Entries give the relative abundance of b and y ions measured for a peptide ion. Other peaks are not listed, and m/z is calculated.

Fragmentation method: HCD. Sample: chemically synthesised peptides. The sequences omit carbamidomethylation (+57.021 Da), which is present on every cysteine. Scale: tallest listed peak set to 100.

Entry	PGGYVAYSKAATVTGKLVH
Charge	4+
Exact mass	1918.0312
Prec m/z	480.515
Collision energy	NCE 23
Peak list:
795.3672/5 = b8
772.9434/7 = y15++
723.4092/14 = y14++
708.3351/15 = b7
687.8906/20 = y13++
654.3933/27 = y6
608.0001/88 = y18+++
606.3589/29 = y12++
588.9929/41 = y17+++
583.7957/11 = b12++
569.9858/8 = y16+++
562.8430/13 = y11++
553.3456/25 = y5
545.2719/38 = b6
533.2719/10 = b11++
515.6313/7 = y15+++
498.7955/29 = y10++
482.6086/10 = y14+++
474.2347/36 = b5
462.2347/7 = b9++
458.9295/16 = y13+++
427.7584/3 = y8++
404.5751/10 = y12+++
377.2345/5 = y7++
375.5644/5 = y11+++
375.1663/12 = b4
368.2292/5 = y3
327.7003/31 = y6++
277.1765/7 = y5++
255.1452/4 = y2
212.1030/3 = b3
156.0768/100 = y1
155.0815/11 = b2

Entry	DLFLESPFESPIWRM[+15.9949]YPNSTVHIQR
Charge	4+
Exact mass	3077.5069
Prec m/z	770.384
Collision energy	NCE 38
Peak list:
1263.6041/4 = b21++
1214.6277/4 = y10
1187.5917/3 = y19++
1139.0653/15 = y18++
1065.5311/20 = y17++
1051.5643/28 = y9
1001.0098/28 = y16++
957.4938/34 = y15++
954.5115/12 = y8
949.4666/5 = b8
908.9674/3 = y14++
852.4254/8 = y13++
840.4686/10 = y7
792.0635/2 = y19+++
759.3857/5 = y12++
753.4366/6 = y6
652.3889/10 = y5
638.6650/3 = y15+++
618.3134/3 = b5
553.3205/21 = y4
526.2858/8 = y9++
489.2708/7 = b4
420.7379/2 = y7++
416.2616/8 = y3
376.1867/57 = b3
303.1775/11 = y2
277.1639/7 = y4++
229.1183/100 = b2
218.1345/10 = y5+++
175.1190/22 = y1

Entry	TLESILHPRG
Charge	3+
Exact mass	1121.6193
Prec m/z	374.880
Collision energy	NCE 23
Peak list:
908.4948/2 = y8
891.4935/1 = b8
779.4523/13 = y7
692.4202/10 = y6
579.3362/48 = y5
544.2977/1 = b5
511.2931/24 = y9++
466.2521/77 = y4
454.7511/100 = y8++
446.2504/50 = b8++
431.2137/1 = b4
397.7240/1 = b7++
390.2298/39 = y7++
346.7137/14 = y6++
344.1816/1 = b3
329.1932/83 = y3
290.1717/16 = y5++
233.6297/15 = y4++
232.1404/3 = y2
215.1390/36 = b2
165.1002/1 = y3++

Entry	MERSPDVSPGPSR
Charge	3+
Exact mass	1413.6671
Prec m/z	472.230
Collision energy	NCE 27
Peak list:
902.4036/21 = b8
815.3716/26 = b7
716.3032/36 = b6
699.3784/1 = y7
642.3206/7 = y12++
600.3100/16 = y6
577.2690/3 = b11++
513.2780/100 = y5
456.2327/1 = y9++
451.7055/14 = b8++
416.2252/22 = y4
408.1895/12 = b7++
359.2037/8 = y3
358.6552/13 = b6++
300.6586/10 = y6++
257.1426/59 = y5++
175.1190/5 = y1